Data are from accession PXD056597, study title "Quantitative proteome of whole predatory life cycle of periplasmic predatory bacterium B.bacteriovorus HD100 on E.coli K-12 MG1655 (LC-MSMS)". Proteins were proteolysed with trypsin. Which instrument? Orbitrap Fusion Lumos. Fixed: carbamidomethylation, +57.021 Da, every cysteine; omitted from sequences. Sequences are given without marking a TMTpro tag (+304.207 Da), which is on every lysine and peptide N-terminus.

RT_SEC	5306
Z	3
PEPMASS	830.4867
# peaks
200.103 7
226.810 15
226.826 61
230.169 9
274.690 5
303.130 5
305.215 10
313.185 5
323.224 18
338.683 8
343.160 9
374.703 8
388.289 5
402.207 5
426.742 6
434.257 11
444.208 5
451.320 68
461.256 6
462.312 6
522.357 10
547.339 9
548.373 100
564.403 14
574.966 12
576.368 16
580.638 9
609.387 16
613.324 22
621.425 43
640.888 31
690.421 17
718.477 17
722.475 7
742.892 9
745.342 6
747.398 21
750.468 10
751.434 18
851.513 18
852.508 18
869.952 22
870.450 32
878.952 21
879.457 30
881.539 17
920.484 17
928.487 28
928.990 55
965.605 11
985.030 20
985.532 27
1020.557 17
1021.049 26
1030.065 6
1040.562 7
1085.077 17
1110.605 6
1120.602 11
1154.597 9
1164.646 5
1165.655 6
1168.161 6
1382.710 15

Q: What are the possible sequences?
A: KSVIDEVWSDLSAK
Match confidence: 99%

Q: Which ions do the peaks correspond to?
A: 451.320 (y1); 522.357 (y2); 609.387 (y3); 722.475 (y4); 1110.605 (y7); 462.312 (b3++); 576.368 (b5++); 640.888 (b6++); 690.421 (b7++); 305.215 (whole tag)

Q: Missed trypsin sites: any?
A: 1 altogether: after K1.

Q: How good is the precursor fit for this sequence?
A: The calculated value is m/z 830.4859, and the resulting error is +1.0 ppm.